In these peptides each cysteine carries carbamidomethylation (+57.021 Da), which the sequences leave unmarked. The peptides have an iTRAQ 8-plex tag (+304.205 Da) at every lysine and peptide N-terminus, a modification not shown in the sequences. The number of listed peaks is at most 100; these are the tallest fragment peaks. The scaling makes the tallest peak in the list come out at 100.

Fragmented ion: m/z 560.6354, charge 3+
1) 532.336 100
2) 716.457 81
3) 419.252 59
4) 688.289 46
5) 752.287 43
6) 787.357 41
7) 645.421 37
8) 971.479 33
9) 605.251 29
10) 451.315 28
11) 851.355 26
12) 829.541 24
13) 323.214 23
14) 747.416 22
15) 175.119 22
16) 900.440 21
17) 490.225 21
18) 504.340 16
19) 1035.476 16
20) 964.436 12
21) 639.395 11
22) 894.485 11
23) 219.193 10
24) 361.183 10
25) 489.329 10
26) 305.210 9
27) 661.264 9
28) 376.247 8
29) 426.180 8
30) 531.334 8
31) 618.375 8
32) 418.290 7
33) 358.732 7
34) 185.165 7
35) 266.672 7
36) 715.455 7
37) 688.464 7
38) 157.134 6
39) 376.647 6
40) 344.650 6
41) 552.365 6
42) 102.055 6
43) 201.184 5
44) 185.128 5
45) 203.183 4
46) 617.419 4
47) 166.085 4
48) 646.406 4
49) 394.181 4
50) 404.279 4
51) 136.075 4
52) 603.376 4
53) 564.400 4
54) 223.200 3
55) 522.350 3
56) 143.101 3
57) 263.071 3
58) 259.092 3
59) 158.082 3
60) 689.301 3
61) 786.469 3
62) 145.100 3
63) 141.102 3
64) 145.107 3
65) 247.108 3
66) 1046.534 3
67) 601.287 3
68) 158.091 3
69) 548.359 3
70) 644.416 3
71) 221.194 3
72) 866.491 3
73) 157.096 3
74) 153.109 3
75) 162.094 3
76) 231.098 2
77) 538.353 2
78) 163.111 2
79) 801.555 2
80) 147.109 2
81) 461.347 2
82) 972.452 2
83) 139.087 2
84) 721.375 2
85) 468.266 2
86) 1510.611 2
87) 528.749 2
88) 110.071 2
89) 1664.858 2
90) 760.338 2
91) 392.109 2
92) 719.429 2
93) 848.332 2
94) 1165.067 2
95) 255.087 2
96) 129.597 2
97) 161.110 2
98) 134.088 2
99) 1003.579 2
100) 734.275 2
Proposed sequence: NLLALVM(ox)DEADR (confidence 99%)
Molecular formula: C64[13C]7H122N19[15N]O24S | Intensity explained: 68% | Backbone bonds with an ion: 10 of 11 | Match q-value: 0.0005 | Protein: ATP-dependent RNA helicase (PTTT1_LOCUS13918, A0A8J9SSK9) | Residues: 247-258 | Species: Phaeodactylum tricornutum | Observed mass: 1678.884 Da | Order taken from the database: A10-D11
Fragment matches:
| m/z | ion |
|---|---|
| 175.119 | y1 |
| 361.183 | y3 |
| 490.225 | y4 |
| 605.251 | y5 |
| 752.287 | y6 |
| 376.647 | y6^2 |
| 851.355 | y7 |
| 426.180 | y7^2 |
| 964.436 | y8 |
| 1035.476 | y9 |
| 419.252 | b1 |
| 532.336 | b2 |
| 645.421 | b3 |
| 716.457 | b4 |
| 829.541 | b5 |
| 158.091 | y1-17 |
| 688.289 | y6-64 |
| 734.275 | y6-18 |
| 344.650 | y6-64^2 |
| 787.357 | y7-64 |
| 394.181 | y7-64^2 |
| 900.440 | y8-64 |
| 971.479 | y9-64 |
| 504.340 | a2 |
| 688.464 | a4 |
| 157.134 | int(LA-28) |
| 185.128 | int(LA) |
| 247.108 | int(VM(ox)) |
| 263.071 | int(M(ox)D) |
| 392.109 | int(M(ox)DE) |
| 102.055 | imm E |
| 305.210 | whole tag |

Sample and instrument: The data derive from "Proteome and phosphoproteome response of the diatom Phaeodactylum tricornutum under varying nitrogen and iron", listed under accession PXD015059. The sample is from Phaeodactylum tricornutum. Conditions of this sample: material: cells. enzyme=trypsin. MS instrument: LTQ Orbitrap Velos.